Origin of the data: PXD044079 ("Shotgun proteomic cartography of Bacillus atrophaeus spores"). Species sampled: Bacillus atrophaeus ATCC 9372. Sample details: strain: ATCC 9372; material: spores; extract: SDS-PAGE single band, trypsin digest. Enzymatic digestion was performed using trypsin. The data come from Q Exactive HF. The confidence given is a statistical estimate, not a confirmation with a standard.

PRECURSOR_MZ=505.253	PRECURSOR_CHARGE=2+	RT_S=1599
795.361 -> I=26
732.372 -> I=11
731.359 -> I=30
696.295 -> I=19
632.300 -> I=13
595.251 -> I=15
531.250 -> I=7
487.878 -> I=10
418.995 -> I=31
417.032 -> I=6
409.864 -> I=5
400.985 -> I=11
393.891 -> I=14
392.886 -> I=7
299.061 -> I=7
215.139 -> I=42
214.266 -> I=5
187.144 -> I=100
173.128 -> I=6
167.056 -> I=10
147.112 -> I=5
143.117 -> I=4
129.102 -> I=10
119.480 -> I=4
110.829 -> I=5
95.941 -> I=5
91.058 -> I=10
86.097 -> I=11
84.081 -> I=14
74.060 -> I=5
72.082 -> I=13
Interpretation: TIVTSEM(+15.99)GR
Certainty: high
Other possibilities: nothing close
Theoretical neutral mass: 1008.4910 Da
Cleavages seen: 3 of 8
Organism: Bacillus atrophaeus
Order not shown by the fragments: T1-I2, S5-R9
Annotated peaks: {"595.251": "y5", "696.295": "y6", "795.361": "y7", "215.139": "b2", "531.250": "y5-CH4SO", "632.300": "y6-CH4SO", "74.060": "a1", "187.144": "a2", "72.082": "imm V", "86.097": "imm L/I"}